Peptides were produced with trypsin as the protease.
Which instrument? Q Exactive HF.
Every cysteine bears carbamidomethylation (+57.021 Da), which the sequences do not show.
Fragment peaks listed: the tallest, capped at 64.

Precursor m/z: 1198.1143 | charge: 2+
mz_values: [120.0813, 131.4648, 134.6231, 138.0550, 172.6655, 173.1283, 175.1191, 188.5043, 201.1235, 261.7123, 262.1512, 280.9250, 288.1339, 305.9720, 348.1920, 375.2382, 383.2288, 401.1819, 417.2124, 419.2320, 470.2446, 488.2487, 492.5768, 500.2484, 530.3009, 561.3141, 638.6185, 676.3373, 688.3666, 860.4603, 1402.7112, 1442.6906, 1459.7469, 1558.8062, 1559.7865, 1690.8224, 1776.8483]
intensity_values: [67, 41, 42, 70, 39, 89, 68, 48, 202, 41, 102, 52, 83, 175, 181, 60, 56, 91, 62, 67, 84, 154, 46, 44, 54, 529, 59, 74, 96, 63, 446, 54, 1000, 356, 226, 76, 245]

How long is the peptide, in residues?
22 residues in total.

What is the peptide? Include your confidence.
TVFASISMVGPSMNLALDWISR
Confidence: confident

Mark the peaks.
imm(F) 120.0813
a2 173.1283
y1 175.1191
b2 201.1235
y2 262.1512
b3 348.1920
y3 375.2382
b4 419.2320
b5-H2O 488.2487
y4 561.3141
y5 676.3373
b7-H2O 688.3666
y7 860.4603
y12 1402.7112
y13-NH3 1442.6906
y13 1459.7469
y14 1558.8062
y16 1776.8483

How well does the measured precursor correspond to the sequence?
The deviation from the calculated m/z of 1198.1111 is +2.7 ppm.

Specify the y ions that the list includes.
y1, y2, y3, y4, y5, y7, y12, y13, y14 and y16.